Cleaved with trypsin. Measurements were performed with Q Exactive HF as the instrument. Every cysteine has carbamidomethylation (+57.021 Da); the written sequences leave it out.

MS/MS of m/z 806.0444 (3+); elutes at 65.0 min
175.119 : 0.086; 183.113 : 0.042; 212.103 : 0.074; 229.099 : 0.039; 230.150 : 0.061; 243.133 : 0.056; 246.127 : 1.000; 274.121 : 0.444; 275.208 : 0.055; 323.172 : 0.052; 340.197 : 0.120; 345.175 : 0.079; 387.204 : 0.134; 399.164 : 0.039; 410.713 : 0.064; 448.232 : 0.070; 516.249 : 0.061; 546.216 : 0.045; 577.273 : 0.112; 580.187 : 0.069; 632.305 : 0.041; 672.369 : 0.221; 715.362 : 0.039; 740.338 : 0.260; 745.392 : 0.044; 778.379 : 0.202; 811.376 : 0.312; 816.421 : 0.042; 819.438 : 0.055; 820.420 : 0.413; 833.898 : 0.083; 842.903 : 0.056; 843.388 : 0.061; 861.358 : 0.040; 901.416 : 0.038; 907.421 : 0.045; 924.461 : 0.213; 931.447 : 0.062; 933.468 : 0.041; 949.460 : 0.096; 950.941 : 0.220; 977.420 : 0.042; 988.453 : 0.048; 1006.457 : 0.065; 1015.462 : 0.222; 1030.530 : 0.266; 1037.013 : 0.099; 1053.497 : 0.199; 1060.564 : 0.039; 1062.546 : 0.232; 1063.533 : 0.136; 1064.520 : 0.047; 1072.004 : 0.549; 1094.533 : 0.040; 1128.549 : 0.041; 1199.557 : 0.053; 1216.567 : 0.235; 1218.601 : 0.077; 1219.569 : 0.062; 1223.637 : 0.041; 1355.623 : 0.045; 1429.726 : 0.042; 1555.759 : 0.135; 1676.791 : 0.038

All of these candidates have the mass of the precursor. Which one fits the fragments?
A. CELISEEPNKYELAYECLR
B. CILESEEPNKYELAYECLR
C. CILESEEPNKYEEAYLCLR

Best fit: B

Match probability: 99%
Marked peaks:
175.119 y1
212.103 int(PN)
243.133 int(LE)
246.127 a2
274.121 b2
340.197 int(PNK)
387.204 b3
448.232 y3
516.249 b4
577.273 y4
632.305 int(PNKYE)
740.338 y5
745.392 int(PNKYEL)
778.379 y12 2+
811.376 y6
833.898 y13-H2O 2+
842.903 y13 2+
861.358 b7
907.421 y14 2+
924.461 y7
950.941 y15 2+
1006.457 y16-H2O 2+
1015.462 y16 2+
1053.497 y8
1072.004 y17 2+
1128.549 y18 2+
1216.567 y9
1555.759 y12
1676.791 b14
Probably mixed in: TKDPWLCSPNGVLEPFEGDKK [z=3] - b2 230.150, y2 275.208, b3 345.175, y7 820.420, y8 949.460, b8 988.453, y9 1062.546, b10 1199.557, y13 1429.726